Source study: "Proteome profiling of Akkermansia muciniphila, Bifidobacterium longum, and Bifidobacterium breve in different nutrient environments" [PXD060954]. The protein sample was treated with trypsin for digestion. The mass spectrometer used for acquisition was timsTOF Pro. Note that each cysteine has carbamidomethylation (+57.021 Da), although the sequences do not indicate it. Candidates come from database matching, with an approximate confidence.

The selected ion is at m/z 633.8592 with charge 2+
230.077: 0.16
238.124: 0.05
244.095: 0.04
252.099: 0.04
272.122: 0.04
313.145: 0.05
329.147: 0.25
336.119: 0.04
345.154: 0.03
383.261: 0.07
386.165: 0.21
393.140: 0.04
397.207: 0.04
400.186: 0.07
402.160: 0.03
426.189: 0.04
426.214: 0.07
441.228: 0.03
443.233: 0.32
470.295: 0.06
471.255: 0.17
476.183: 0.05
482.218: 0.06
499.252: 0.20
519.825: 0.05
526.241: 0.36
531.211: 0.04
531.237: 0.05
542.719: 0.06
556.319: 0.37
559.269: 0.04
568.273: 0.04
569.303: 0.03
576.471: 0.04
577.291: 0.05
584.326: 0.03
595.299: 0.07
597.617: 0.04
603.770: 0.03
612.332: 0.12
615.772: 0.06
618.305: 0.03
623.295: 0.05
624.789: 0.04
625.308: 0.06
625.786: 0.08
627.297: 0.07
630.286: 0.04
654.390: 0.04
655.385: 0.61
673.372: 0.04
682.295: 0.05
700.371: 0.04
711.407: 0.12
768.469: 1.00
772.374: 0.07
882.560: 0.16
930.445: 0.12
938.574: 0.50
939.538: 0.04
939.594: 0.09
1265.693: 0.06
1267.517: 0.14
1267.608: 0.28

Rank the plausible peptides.
1) NDVGIIVLPNGR (almost certain)

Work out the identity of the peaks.
230.077 [b2], 272.122 [internal DVG], 329.147 [b3], 383.261 [internal VGII], 386.165 [b4], 443.233 [y4], 471.255 [a5], 482.218 [b5-NH3], 499.252 [b5], 556.319 [y5], 595.299 [b6-NH3], 612.332 [b6], 655.385 [y6], 711.407 [b7], 768.469 [y7], 938.574 [y9]

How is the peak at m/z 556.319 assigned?
The peak at m/z 556.319 comes from y5, that is, the last 5 residues (LPNGR), charge 1+.

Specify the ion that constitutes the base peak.
m/z 768.469 is labelled y7, which refers to the last 7 residues (IVLPNGR), charge 1+.

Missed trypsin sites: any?
No missed sites.